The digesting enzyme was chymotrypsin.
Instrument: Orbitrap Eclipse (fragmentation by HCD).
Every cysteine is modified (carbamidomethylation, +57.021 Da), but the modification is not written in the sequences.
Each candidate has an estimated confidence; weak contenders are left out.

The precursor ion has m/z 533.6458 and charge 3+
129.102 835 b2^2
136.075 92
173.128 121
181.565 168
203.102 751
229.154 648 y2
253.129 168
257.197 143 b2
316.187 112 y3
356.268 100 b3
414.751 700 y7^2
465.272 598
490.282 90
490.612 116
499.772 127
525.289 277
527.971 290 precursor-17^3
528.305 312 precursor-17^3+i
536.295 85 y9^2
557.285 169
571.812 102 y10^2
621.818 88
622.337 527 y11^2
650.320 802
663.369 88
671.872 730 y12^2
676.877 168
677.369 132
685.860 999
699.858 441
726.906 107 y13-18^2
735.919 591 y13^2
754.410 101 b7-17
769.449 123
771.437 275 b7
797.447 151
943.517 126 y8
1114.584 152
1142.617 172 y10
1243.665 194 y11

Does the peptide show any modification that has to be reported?
No modifications to list.

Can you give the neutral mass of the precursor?
A neutral mass of 1597.916 Da follows from (m/z − 1.00728) × 3.

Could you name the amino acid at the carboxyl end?
Leucine or isoleucine, written L/I.

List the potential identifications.
KKVTAQDVRKESPL - 0.99